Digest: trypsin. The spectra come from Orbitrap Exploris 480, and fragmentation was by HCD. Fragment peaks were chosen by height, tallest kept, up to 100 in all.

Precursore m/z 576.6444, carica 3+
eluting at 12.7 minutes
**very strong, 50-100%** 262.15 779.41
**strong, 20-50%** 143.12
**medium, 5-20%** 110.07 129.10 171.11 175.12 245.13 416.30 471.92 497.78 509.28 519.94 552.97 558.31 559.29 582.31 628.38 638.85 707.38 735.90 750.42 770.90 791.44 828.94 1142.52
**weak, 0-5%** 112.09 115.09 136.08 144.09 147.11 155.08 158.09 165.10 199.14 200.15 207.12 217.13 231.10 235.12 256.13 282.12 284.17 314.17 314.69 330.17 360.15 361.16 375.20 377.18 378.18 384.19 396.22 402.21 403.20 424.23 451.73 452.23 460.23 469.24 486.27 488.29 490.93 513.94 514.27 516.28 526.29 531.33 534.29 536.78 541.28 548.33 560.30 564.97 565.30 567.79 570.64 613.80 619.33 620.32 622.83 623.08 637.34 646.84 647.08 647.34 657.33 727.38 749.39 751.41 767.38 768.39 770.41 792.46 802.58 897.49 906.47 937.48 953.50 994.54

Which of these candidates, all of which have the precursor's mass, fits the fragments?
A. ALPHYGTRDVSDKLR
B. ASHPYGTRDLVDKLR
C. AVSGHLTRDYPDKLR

C
Counting the matched b and y ions gives 5 for A, 4 for B and 18 for C.

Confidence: 99%
Fragment annotation:
| m/z | ion |
|---|---|
| 110.07 | immonium H |
| 112.09 | immonium R-17 |
| 136.08 | immonium Y |
| 143.12 | a2 |
| 158.09 | y1-17 |
| 171.11 | b2 |
| 175.12 | y1 |
| 282.12 | internal SGH |
| 314.69 | y5^2 |
| 396.22 | y6^2 |
| 416.30 | y3 |
| 424.23 | a5 |
| 452.23 | b5 |
| 469.24 | b9^2 |
| 486.27 | internal LTRD |
| 490.93 | y12^3 |
| 519.94 | y13^3 |
| 531.33 | y4 |
| 552.97 | y14^3 |
| 570.64 | p-18^3 |
| 582.31 | y9^2 |
| 628.38 | y5 |
| 638.85 | y10^2 |
| 707.38 | y11^2 |
| 727.38 | y12-17^2 |
| 735.90 | y12^2 |
| 770.41 | y13-18^2 |
| 770.90 | y13-17^2 |
| 779.41 | y13^2 |
| 791.44 | y6 |
| 828.94 | y14^2 |
| 906.47 | y7 |
| 937.48 | b9 |